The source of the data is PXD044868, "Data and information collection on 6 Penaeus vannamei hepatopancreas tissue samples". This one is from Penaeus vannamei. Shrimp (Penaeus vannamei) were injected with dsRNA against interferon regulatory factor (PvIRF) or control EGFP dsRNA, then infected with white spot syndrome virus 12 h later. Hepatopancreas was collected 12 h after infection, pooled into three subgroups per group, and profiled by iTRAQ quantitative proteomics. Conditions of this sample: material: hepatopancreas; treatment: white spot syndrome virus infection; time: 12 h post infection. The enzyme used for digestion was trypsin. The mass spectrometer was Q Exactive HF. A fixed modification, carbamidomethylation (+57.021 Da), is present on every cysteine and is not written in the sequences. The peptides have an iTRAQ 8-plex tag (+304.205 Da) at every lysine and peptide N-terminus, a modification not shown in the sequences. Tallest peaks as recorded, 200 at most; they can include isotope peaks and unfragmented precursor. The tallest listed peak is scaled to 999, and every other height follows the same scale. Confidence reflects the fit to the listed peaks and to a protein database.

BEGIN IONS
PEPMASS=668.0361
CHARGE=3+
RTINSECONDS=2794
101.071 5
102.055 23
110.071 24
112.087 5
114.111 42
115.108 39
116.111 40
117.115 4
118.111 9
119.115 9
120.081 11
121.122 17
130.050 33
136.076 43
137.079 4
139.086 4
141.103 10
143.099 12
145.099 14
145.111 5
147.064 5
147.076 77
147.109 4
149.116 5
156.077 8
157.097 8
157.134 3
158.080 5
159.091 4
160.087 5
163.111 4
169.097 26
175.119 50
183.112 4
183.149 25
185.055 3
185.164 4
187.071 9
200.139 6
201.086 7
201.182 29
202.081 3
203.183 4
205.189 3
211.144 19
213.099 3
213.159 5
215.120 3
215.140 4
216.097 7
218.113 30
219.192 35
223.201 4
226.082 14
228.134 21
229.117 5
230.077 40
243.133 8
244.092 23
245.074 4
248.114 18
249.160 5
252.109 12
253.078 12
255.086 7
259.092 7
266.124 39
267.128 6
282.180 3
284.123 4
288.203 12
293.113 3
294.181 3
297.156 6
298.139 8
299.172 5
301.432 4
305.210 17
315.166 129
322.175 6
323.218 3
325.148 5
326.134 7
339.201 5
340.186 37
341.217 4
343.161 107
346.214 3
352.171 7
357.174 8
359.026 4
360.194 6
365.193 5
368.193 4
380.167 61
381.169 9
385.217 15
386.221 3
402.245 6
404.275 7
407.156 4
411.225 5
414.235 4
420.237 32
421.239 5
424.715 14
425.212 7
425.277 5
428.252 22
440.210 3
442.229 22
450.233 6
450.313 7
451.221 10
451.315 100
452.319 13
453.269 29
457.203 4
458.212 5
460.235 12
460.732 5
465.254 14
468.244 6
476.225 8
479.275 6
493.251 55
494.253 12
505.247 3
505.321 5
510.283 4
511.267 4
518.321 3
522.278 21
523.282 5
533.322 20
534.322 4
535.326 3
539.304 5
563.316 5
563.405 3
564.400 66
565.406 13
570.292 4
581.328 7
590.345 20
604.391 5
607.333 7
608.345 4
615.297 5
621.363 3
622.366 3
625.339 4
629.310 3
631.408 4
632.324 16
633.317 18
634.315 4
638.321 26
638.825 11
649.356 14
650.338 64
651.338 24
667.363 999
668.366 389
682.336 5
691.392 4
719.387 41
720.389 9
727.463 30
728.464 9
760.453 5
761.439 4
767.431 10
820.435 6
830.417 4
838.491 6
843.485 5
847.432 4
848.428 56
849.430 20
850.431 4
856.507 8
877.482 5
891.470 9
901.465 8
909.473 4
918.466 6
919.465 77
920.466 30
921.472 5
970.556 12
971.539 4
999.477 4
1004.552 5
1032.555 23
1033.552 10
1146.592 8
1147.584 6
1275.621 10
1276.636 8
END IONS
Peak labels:
y1 451.315
b6 919.465
y2 564.400
b5 848.428
imm(Y) 136.076
reporter ion 114.111
b4 719.387
reporter ion 116.111
reporter ion 115.108
b1 420.237
b6 isotope 920.466
y3 727.463
b7 1032.555
imm(E) 102.055
b5 isotope 849.430
b3 590.345
b2 533.322
reporter ion 121.122
intact tag 305.210
y2 isotope 565.406
y1 isotope 452.319
y5 970.556
b9 1275.621
b7 isotope 1033.552
reporter ion 118.111
b4 isotope 720.389
reporter ion 119.115
a6 891.470
y3 isotope 728.464
y4 856.507
internal-LNE 357.174
b8 1146.592
b6-H2O 901.465
a5 820.435
y4-H2O 838.491
b6 2nd isotope 921.472
a7 1004.552
a2 505.321
internal-ALN 299.172
b1 isotope 421.239
b2 isotope 534.322
b5-H2O 830.417
a4 691.392
internal-NEY 407.156
b5 2nd isotope 850.431
imm(Y) isotope 137.079
reporter ion 117.115
Match: DLGEEALNEYLK
Estimated confidence: confident
Also possible: nothing close
Elemental formula: C75[13C]14H144N20[15N]2O29
Theoretical neutral mass: 2001.0880 Da
Precursor error: -0.8 ppm
Intensity explained: 22%
Bond coverage: 11 of 11
Protein: 10-formyltetrahydrofolate dehydrogenase (C7M84_014802, A0A3R7PD39)
Protein positions: 894-905
Neutral mass: 2001.086 Da
Stretches of unproven order: none